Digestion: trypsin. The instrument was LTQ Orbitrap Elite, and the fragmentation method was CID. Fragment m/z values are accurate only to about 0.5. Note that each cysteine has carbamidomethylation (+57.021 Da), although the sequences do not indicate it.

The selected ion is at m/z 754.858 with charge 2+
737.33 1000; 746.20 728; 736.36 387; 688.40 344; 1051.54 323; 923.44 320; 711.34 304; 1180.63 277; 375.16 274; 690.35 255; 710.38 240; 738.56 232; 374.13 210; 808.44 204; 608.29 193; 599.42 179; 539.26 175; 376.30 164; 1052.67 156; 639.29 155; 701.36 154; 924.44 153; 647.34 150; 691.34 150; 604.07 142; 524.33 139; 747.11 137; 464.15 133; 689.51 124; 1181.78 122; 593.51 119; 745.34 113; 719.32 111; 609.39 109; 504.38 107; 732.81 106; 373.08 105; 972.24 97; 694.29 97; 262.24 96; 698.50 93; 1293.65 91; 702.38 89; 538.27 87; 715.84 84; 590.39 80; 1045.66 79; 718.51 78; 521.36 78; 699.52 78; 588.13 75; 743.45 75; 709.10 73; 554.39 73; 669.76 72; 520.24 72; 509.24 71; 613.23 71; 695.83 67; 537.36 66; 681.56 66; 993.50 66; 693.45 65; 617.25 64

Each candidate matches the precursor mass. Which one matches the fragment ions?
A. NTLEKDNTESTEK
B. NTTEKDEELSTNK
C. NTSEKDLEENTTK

The answer is A.

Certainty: 0.99
Ion assignments:
ion	m/z
y4	464.15
y6	694.29
y7	808.44
y8	923.44
y9	1051.54
y10	1180.63
y11	1293.65
y11 2+	647.34
b6	701.36
b9	1045.66
precursor-H2O 2+	746.20
b6 isotope	702.38
y8 isotope	924.44
y9 isotope	1052.67
y10 isotope	1181.78